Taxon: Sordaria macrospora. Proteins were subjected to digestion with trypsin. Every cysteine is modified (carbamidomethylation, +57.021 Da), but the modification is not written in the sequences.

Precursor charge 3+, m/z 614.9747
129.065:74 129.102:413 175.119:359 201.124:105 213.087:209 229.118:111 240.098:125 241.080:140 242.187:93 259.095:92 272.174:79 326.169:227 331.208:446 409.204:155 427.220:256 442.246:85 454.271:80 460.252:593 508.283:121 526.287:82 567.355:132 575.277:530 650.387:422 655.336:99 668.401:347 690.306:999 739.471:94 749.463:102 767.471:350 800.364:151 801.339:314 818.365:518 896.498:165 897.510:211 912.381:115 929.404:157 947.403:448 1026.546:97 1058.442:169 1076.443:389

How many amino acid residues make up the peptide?
It has 16 residues.

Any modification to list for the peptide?
Nope.

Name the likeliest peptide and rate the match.
KLPDLTVEEQDDEGVR
ID confidence: near certain, 99%
Lower-ranked matches: none close

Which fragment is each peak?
{"175.119": "y1", "331.208": "y3", "460.252": "y4", "575.277": "y5", "690.306": "y6", "818.365": "y7", "947.403": "y8", "1076.443": "y9", "242.187": "b2", "454.271": "b4", "567.355": "b5", "668.401": "b6", "767.471": "b7", "896.498": "b8", "442.246": "y4-18", "800.364": "y7-18", "801.339": "y7-17", "929.404": "y8-18", "1058.442": "y9-18", "650.387": "b6-18", "749.463": "b7-18", "739.471": "a7", "201.124": "internal TV", "213.087": "internal PD", "229.118": "internal DL", "241.080": "internal EE-18", "259.095": "internal EE", "326.169": "internal LPD", "427.220": "internal PDLT", "526.287": "internal PDLTV"}

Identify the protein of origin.
Short chain dehydrogenase (SMACR_06717, A0A8S8ZLP9), residues 342 to 357.

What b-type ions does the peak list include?
b2, b4, b5, b6, b7 and b8.

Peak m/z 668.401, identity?
Peak m/z 668.401 -> b6: the first 6 residues (KLPDLT), charge 1+.

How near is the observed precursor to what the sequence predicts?
Theory gives m/z 614.9742; the error is then +0.9 ppm.